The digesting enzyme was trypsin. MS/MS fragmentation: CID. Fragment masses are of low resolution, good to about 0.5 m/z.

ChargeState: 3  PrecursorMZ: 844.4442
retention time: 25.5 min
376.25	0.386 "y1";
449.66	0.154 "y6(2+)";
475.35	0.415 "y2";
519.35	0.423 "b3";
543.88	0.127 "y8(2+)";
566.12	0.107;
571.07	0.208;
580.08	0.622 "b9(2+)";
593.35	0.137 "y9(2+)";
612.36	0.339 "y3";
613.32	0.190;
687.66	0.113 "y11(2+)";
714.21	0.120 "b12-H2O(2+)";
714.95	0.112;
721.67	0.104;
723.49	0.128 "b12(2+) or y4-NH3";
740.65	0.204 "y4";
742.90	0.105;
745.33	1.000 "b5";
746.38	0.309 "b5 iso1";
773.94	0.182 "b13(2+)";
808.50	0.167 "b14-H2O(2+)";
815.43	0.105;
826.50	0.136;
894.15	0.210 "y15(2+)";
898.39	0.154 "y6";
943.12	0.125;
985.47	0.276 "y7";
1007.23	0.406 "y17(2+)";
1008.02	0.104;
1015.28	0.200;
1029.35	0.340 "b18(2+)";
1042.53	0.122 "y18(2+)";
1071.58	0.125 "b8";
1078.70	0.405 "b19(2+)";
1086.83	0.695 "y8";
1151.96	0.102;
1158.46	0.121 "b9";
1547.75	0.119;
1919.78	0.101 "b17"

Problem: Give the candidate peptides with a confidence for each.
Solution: (+229.16)-SMAPEPTQSSTVTSSAQHVK(+229.16) - 99%

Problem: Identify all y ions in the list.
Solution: y1, y2, y3, y4, y6, y7, y8, y9, y11, y15, y17 and y18.

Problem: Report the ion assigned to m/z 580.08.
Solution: Identity of m/z 580.08: b9(2+) - the first 9 residues (SMAPEPTQS), charge 2+.